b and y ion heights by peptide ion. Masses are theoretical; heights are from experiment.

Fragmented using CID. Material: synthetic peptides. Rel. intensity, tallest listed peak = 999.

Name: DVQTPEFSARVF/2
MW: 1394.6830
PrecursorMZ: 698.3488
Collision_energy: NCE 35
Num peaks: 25
215.103 20 b2
265.155 40 y2
343.161 90 b3
421.256 100 y3
444.209 340 b4
476.748 50 y8++
492.293 80 y4
527.272 40 y9++
541.262 10 b5
566.275 150 b10++
579.325 150 y5
591.301 370 y10++
615.809 480 b11++
640.835 30 y11++
670.304 100 b6
726.393 150 y6
817.373 60 b7
855.436 20 y7
904.405 40 b8
952.489 999 y8
975.442 50 b9
1053.536 300 y9
1131.543 120 b10
1181.595 30 y10
1230.611 30 b11

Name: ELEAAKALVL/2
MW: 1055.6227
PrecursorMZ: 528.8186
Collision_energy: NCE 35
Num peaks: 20
231.170 310 y2
243.134 110 b2
344.254 80 y3
357.195 20 b7++
372.177 80 b3
407.755 100 y8++
413.737 170 b8++
415.292 110 y4
443.214 70 b4
463.271 999 b9++
514.251 410 b5
543.386 260 y5
614.424 220 y6
642.346 50 b6
685.461 180 y7
713.383 20 b7
814.503 240 y8
826.467 330 b8
925.535 480 b9
927.587 30 y9

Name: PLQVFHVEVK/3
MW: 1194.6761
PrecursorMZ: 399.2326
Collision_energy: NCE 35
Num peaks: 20
147.113 149 y1
211.144 298 b2
246.181 656 y2
306.179 194 y5++
339.203 239 b3
361.703 358 b6++
375.224 134 y3
379.713 104 y6++
411.237 209 b7++
429.248 119 y7++
438.271 149 b4
474.292 373 y4
475.758 969 b8++
493.277 432 y8++
525.293 209 b9++
549.819 999 y9++
585.340 119 b5
611.351 224 y5
722.398 119 b6
758.420 164 y6

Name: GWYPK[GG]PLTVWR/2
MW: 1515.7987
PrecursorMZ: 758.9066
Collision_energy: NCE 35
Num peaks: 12
244.108 20 b2
361.198 10 y2
407.171 20 b3
460.267 10 y3
507.298 20 y7++
555.825 999 y8++
561.314 10 y4
637.356 470 y9++
730.396 20 y10++
746.362 30 b5
771.451 120 y6
1110.642 130 y8

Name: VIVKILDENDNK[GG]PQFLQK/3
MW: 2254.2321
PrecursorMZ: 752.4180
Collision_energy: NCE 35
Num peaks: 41
213.160 20 b2
268.166 20 y4++
275.171 70 y2
277.207 20 b5++
312.228 80 b3
332.195 20 y5++
333.749 20 b6++
380.721 160 y6++
388.255 80 y3
391.263 40 b7++
440.323 80 b4
501.790 200 y7++
512.805 20 b9++
535.324 210 y4
553.407 130 b5
558.812 240 y8++
570.319 50 b10++
616.325 220 y9++
627.340 90 b11++
663.382 100 y5
666.491 370 b6
673.347 280 y10++
737.868 619 y11++
760.435 999 y6
781.518 440 b7
795.381 110 y12++
851.923 180 y13++
860.965 100 b14++
908.465 160 y14++
910.561 90 b8
934.499 90 b15++
972.513 160 y15++
991.041 150 b16++
1002.573 50 y7
1022.047 350 y16++
1024.604 120 b9
1055.071 290 b17++
1116.616 60 y8
1139.631 150 b10
1231.643 20 y9
1253.674 100 b11

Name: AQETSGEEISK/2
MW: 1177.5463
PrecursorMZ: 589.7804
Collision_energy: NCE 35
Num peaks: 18
200.103 280 b2
234.145 90 y2
329.146 140 b3
347.229 40 y3
430.193 70 b4
476.271 90 y4
517.225 80 b5
554.262 80 y10++
574.247 40 b6
605.314 40 y5
662.336 270 y6
703.289 40 b7
749.368 290 y7
832.332 50 b8
850.415 420 y8
945.416 120 b9
979.458 999 y9
1032.448 30 b10

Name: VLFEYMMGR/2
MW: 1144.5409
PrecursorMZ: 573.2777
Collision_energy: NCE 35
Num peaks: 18
175.119 10 y1
213.160 240 b2
232.140 70 y2
329.146 10 y5++
360.228 90 b3
363.181 150 y3
467.202 380 y7++
489.271 150 b4
494.221 240 y4
523.744 50 y8++
652.334 90 b5
657.285 390 y5
783.375 80 b6
786.327 270 y6
914.415 80 b7
933.396 999 y7
971.437 20 b8
1046.480 30 y8